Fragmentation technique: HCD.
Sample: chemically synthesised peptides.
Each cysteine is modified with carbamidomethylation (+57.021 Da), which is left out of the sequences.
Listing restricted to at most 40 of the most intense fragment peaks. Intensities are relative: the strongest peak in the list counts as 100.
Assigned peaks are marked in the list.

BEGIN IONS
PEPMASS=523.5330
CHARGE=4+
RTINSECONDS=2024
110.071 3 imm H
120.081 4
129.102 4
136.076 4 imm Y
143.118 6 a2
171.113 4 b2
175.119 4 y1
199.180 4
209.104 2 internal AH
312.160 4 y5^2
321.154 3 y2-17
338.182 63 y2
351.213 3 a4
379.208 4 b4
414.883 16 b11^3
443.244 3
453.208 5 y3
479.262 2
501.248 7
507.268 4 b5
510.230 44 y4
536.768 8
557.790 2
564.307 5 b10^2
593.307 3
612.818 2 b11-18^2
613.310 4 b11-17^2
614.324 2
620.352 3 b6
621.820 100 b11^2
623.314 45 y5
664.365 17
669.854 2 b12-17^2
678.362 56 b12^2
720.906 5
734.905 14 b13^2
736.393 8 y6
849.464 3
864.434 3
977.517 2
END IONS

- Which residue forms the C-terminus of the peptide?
  Arginine (R).

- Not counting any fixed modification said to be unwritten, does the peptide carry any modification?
  The answer is no.

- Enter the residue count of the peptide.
  Number of residues: 18.

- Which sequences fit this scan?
  - GLAHQIVRHDDLLLGDYR | confident

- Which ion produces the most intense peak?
  m/z 621.820 represents b11^2, namely the first 11 residues (GLAHQIVRHDD), charge 2+.

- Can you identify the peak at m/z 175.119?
  Peak at m/z 175.119, assigned y1: the last residue (R), charge 1+.

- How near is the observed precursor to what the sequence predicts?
  The error is +0.4 ppm, given a calculated m/z of 523.5328.